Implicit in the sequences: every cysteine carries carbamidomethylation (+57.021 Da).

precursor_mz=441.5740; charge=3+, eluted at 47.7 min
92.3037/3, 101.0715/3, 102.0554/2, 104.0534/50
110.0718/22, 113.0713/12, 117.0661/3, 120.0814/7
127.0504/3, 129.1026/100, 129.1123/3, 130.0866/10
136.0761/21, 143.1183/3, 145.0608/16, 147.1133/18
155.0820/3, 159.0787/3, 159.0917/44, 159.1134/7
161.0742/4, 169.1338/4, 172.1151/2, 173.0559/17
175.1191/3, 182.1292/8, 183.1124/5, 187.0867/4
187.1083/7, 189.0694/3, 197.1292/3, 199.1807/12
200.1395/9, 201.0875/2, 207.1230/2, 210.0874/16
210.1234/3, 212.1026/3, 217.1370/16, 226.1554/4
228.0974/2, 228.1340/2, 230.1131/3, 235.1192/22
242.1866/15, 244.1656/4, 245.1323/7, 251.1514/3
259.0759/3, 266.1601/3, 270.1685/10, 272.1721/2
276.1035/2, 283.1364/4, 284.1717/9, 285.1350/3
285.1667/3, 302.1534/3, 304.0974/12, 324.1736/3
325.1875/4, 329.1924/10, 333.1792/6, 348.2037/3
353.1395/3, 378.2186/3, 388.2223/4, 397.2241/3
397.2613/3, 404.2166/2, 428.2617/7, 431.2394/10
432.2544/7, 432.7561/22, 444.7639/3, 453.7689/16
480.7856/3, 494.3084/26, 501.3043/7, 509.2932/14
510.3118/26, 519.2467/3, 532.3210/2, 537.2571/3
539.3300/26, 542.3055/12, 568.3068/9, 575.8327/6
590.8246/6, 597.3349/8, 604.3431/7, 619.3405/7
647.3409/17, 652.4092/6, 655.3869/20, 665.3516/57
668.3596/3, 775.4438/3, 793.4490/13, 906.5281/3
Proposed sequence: N[+0.9840]GMILKPHFHK [near certain]
Matched intensity: 44% | Bonds covered: 10 of 10 | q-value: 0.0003
Fragment assignments: y1-H2O at 129.1026, y5 at 665.3516, immonium M at 104.0534, y8²⁺ at 510.3118, immonium H at 110.0718, y1 at 147.1133, b2 at 173.0559, y7²⁺ at 453.7689, a2 at 145.0608, y6 at 793.4490, b3 at 304.0974, y3 at 431.2394, y1-NH3 at 130.0866, y4 at 568.3068, y2 at 284.1717, immonium F at 120.0814, y10²⁺ at 604.3431, y5²⁺ at 333.1792, y9²⁺ at 575.8327, internal-PHFH at 519.2467, y2-H2O at 266.1601, y7 at 906.5281, internal-GMI at 302.1534, y6²⁺ at 397.2241, a3 at 276.1035

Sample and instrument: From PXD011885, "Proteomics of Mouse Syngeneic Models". organism=Mus musculus. The digest was prepared with trypsin. Acquisition: HCD on Q Exactive.